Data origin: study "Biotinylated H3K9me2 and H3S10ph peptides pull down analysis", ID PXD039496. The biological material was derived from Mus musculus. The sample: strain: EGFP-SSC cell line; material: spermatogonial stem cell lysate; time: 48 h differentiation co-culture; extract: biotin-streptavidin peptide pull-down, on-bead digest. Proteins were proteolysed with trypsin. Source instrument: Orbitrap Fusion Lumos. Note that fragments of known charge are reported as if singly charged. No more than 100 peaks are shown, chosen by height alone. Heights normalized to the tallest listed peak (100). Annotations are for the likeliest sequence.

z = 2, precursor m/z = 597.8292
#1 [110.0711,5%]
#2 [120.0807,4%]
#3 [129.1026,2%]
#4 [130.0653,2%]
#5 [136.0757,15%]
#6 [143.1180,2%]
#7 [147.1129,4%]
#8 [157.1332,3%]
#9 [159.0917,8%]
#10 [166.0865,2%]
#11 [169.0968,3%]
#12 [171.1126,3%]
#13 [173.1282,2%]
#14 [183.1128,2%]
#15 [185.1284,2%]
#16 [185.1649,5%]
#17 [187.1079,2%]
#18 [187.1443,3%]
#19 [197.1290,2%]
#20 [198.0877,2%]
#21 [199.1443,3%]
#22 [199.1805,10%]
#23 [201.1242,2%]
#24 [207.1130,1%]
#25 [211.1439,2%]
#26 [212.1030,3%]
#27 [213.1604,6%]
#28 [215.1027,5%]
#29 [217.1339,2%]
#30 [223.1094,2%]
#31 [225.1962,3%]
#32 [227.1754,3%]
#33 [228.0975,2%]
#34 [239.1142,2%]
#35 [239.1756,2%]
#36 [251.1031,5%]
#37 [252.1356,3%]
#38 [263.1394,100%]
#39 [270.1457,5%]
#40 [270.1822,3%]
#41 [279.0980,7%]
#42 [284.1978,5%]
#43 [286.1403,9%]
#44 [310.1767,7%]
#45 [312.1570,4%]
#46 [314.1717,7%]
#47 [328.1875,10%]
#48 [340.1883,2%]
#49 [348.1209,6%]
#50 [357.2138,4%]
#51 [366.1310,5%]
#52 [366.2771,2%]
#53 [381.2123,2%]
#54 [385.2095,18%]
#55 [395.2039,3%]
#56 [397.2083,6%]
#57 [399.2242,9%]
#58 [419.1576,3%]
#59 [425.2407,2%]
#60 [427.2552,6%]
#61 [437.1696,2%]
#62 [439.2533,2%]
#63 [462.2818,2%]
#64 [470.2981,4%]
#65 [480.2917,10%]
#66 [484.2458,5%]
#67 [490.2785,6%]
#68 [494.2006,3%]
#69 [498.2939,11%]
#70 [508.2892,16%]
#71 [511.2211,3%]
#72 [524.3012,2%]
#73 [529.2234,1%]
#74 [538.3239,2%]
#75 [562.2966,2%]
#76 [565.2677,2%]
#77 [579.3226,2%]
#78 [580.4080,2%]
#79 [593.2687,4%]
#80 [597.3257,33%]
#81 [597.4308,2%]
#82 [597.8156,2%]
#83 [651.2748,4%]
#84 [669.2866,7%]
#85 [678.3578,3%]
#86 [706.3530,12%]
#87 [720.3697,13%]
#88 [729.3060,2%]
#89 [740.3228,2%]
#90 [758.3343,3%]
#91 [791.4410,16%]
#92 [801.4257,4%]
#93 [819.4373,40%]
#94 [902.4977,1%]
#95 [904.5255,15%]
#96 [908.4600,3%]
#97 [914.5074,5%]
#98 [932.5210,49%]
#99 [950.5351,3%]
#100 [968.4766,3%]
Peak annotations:
263.1394: y2
932.5210: b9
819.4373: b8
508.2892: b5
791.4410: a8
904.5255: a9
720.3697: b7
480.2917: a5
199.1805: a2
328.1875: DVL internal
490.2785: b5-H2O
213.1604: VL internal
284.1978: b3
215.1027: DV internal
110.0711: immonium H
914.5074: b9-H2O
185.1649: VL-CO internal
120.0807: immonium F
801.4257: b8-H2O
312.1570: PDV internal
171.1126: IG internal
968.4766: y9
227.1754: b2
395.2039: IGSH internal
425.2407: PDVL internal
187.1079: DV-CO internal
166.0865: y1
211.1439: LP internal
143.1180: IG-CO internal
Peptide call: LIGSHPDVLPF
Estimated probability: 0.99
Molecular formula: C57H87N13O15
Mass error: -0.5 ppm
Share of listed intensity explained: 54%
Protein: Midasin (Mdn1, A2ANY6)
Residues: 101-111
Neutral mass: 1193.644 Da
Peptide ends: one end was not made by the enzyme